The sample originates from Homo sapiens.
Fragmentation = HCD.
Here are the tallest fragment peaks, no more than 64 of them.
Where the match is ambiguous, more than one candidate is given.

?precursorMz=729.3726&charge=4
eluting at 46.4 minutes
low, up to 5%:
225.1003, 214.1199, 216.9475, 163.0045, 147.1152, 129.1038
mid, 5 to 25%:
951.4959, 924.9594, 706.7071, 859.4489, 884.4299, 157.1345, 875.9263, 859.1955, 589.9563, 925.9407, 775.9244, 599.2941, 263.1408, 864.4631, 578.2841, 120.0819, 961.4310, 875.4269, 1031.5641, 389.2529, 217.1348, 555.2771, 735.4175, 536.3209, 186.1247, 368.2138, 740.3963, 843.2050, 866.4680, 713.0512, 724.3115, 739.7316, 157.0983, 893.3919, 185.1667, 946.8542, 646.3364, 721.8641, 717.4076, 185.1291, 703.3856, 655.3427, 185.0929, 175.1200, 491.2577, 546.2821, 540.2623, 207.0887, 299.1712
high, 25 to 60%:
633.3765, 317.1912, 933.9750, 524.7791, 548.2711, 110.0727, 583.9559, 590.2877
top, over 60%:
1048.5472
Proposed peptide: PPRPVTSMNDTLFSHSVPSSGSPFITR [highly likely]
Calculated mass: 2913.4443 Da
Mass error: +5.8 ppm
Cleavages seen: 12 of 26
Observed mass: 2913.461 Da
Order not fixed by the main ion series: P1-S7, N9-D10, T11-L12, F13-S16, S20-S22, I25-T26
Peak annotations: 110.0727: imm. H, 120.0819: imm. F, 157.0983: internal-PS-CO, 175.1200: y1, 185.0929: internal-PS, 186.1247: y3-H2O^2, 207.0887: internal-SH-H2O, 225.1003: internal-SH, 317.1912: y5^2, 368.2138: b7^2, 389.2529: y3, 524.7791: y10^2, 536.3209: y4, 548.2711: b10^2, 589.9563: b16^3, 590.2877: b11-NH3^2, 633.3765: y5, 646.3364: b12-H2O^2, 655.3427: b12^2, 703.3856: y6-NH3, 717.4076: b7-H2O, 735.4175: b7, 864.4631: y8, 866.4680: b8, 875.4269: b16-H2O^2, 875.9263: b16-NH3^2, 884.4299: b16^2, 924.9594: b17-H2O^2, 933.9750: b17^2, 951.4959: y9, 1048.5472: y10